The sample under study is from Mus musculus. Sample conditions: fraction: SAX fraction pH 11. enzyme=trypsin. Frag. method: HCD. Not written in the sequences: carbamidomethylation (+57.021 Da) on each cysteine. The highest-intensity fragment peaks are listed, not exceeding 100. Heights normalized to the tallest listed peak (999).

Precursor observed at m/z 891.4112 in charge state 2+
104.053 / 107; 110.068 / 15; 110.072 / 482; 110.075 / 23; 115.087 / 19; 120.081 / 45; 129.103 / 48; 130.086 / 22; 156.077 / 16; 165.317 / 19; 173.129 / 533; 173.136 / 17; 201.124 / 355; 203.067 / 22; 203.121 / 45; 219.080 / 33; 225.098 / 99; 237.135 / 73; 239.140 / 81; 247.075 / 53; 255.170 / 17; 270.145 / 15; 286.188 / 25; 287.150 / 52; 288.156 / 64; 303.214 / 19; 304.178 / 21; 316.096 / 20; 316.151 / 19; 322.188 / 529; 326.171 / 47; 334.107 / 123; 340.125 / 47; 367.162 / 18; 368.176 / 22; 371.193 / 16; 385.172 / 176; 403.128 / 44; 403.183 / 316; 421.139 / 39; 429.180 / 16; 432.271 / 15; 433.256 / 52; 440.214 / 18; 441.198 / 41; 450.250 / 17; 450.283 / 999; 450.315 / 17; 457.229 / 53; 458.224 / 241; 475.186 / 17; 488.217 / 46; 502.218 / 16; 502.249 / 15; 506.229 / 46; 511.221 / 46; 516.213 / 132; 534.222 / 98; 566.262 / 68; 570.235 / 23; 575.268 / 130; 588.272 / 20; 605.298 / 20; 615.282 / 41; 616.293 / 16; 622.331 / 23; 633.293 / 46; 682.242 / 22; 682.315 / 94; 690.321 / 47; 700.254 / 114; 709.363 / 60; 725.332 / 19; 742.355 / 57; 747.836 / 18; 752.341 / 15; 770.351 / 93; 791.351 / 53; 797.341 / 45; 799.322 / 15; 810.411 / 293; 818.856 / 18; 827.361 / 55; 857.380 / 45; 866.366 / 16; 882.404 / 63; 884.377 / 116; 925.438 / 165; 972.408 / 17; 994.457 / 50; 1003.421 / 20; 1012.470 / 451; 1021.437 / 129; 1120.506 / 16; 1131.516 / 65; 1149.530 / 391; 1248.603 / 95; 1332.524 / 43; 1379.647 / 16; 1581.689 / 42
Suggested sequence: SLSDMVHSDTSGDFRK
Confidence: 99%
Matched intensity: 74% | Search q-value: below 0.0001 | Species: Mus musculus | Order not fixed by the main ion series: S1-L2, G12-D13, R15-K16
Matched peaks: 104.053 = M immonium, 110.072 = H immonium, 120.081 = F immonium, 129.103 = y1-H2O+, 130.086 = y1-NH3+, 173.129 = a2+, 201.124 = b2+, 203.067 = int. SD, 219.080 = int. DM-CO, 225.098 = int. HS, 237.135 = int. VH, 247.075 = int. DM, 270.145 = b3-H2O+, 286.188 = y2-NH3+, 288.156 = b3+, 303.214 = y2+, 304.178 = int. FR, 316.096 = int. SDM-H2O, 316.151 = int. LSD, 334.107 = int. SDM, 340.125 = int. HSD, 368.176 = int. MVH, 385.172 = b4-H2O+, 403.183 = b4+, 432.271 = y3-H2O+, 433.256 = y3-NH3+, 450.283 = y3+, 506.229 = a5+, 516.213 = b5-H2O+, 534.222 = b5+, 566.262 = y10-H2O++, 575.268 = y10++, 605.298 = a6+, 615.282 = b6-H2O+, 616.293 = y11-NH3++, 622.331 = y5+, 633.293 = b6+, 690.321 = y12++, 709.363 = y6+, 742.355 = a7+, 747.836 = y13++, 752.341 = b7-H2O+, 770.351 = b7+, 791.351 = y14++, 810.411 = y7+, 857.380 = b8+, 882.404 = prec-H2O++, 925.438 = y8+, 972.408 = b9+, 994.457 = y9-H2O+, 1012.470 = y9+, 1131.516 = y10-H2O+, 1149.530 = y10+, 1248.603 = y11+, 1379.647 = y12+, 1581.689 = y14+